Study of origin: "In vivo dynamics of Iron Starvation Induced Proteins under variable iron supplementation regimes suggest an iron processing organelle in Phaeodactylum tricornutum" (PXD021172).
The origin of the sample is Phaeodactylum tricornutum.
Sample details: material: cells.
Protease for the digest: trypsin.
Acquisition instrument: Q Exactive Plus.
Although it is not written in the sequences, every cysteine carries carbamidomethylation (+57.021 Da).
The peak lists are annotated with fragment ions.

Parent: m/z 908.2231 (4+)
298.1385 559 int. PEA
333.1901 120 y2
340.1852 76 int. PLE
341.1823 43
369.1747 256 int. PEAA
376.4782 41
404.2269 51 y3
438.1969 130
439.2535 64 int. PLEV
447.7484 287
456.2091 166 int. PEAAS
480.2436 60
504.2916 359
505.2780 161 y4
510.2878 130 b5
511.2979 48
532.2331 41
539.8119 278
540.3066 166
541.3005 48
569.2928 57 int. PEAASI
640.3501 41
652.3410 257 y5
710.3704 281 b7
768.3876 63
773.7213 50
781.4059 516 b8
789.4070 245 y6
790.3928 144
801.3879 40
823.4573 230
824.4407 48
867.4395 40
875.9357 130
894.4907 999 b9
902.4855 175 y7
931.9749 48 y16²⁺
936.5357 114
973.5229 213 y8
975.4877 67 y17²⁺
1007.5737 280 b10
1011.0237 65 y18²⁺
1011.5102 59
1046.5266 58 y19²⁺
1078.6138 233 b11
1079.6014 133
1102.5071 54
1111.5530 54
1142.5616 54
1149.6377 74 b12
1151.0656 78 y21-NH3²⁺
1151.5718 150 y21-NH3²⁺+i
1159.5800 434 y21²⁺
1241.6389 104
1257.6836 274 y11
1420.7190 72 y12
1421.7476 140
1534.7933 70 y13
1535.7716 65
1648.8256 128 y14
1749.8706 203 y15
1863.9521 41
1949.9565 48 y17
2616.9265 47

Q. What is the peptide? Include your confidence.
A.
- APLEVAEALLAAYPEAASITNNYGNLALHFTAWK, 98%

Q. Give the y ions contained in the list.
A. y2, y3, y4, y5, y6, y7, y8, y11, y12, y13, y14, y15, y16, y17, y18, y19 and y21.